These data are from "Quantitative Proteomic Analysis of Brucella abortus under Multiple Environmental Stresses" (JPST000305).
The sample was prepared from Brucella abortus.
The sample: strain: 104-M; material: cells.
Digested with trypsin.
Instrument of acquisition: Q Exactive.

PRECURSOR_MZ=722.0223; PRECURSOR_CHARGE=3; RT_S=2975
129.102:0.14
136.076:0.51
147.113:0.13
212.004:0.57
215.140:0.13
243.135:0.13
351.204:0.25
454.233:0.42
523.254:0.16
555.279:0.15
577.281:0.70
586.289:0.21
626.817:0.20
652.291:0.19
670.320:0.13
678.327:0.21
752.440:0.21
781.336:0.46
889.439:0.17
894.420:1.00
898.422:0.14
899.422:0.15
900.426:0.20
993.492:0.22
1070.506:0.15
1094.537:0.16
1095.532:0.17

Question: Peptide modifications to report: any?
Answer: No reportable modification.

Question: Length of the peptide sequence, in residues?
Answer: 19 amino acid residues.

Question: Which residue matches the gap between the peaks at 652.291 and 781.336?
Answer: The two peaks differ by 129.045; this matches glutamate (E), residue mass 129.043.

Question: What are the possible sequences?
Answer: TAHRPWGTYTVLEEGDGFK
Conf.: firm, 99%

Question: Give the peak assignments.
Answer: y1-H2O+ = 129.102 | imm(Y) = 136.076 | y1+ = 147.113 | internal LE-CO = 215.140 | internal LE = 243.135 | y3+ = 351.204 | b8++ = 454.233 | y5+ = 523.254 | b10-H2O++ = 577.281 | b10++ = 586.289 | b11-H2O++ = 626.817 | y6+ = 652.291 | y7+ = 781.336 | b8-H2O+ = 889.439 | y8+ = 894.420 | b16-H2O++ = 898.422 | y9+ = 993.492 | b9+ = 1070.506 | y10+ = 1094.537 | y10+ M+1 = 1095.532